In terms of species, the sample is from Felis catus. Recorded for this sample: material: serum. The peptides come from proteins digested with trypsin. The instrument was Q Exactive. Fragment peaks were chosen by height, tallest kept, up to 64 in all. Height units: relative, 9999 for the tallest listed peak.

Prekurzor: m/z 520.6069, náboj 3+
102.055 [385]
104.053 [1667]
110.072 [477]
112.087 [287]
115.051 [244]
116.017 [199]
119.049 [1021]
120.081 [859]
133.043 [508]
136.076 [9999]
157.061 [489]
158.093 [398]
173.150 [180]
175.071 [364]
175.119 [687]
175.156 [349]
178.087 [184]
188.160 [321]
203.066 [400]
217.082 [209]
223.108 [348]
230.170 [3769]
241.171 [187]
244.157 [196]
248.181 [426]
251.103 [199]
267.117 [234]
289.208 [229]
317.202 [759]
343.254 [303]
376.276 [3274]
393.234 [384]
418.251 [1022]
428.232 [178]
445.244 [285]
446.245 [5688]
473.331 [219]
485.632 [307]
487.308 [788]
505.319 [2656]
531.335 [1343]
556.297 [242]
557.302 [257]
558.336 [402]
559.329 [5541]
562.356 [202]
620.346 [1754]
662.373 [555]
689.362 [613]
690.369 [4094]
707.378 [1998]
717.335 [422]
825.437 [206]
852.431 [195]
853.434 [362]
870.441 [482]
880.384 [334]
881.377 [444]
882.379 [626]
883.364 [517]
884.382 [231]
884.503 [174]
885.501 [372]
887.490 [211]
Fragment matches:
376.276	y(1) +K(+229.16)
505.319	y(2) +E
620.346	y(3) +D
707.378	y(4) +S
870.441	y(5) +Y
317.202	b(1) +(+229.16)-S
446.245	b(2) +E
559.329	b(3) +I
690.369	b(4) +M
853.434	b(5) +Y
487.308	y(2)-H2O
244.157	y(2)-H2O(2+)
689.362	y(4)-H2O
852.431	y(5)-H2O
428.232	b(2)-H2O
289.208	a(1)
418.251	a(2)
531.335	a(3)
662.373	a(4)
825.437	a(5)
175.071	internal SD-CO
203.066	internal SD
223.108	internal YS-CO
251.103	internal YS
102.055	immonium E
104.053	immonium M
136.076	immonium Y
230.170	cleaved tag
Shortlist:
1. (+229.16)-SEIMYSDEK(+229.16) (near certain, 99%)
Precursor error: +2.2 ppm